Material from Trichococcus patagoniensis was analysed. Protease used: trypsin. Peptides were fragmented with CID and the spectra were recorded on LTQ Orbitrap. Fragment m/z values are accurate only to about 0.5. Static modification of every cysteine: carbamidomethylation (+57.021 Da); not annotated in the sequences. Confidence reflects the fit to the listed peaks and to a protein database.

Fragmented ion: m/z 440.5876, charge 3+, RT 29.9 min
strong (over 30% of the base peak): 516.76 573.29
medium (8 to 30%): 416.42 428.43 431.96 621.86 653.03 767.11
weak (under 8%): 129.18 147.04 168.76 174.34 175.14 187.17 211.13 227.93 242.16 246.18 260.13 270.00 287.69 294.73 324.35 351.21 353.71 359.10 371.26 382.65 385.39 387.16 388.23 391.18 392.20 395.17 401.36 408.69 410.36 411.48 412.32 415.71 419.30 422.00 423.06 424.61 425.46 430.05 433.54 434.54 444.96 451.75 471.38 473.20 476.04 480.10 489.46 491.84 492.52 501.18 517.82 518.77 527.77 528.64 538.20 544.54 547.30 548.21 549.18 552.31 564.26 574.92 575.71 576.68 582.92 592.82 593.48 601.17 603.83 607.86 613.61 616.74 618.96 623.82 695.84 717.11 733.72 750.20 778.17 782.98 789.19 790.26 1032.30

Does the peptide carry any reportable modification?
No reportable modification.

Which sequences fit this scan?
SSISEDLSIIKK
Match probability: 0.99
Alternative assignments: none

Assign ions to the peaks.
* 175.14 = b2
* 260.13 = a3
* 270.00 = b3-H2O
* 351.21 = y6^2+
* 382.65 = y10^3+
* 473.20 = y8^2+
* 516.76 = y9^2+
* 564.26 = y10-H2O^2+
* 573.29 = y10^2+
* 601.17 = b6-H2O
* 616.74 = y11^2+

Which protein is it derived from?
Purine operon repressor PurR (C8U37_10353, A0A2T5IPD0), residues 38 to 49.

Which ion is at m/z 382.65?
You are looking at y10^3+ at m/z 382.65, which corresponds to the last 10 residues (ISEDLSIIKK), charge 3+.

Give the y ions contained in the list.
y6, y8, y9, y10 and y11.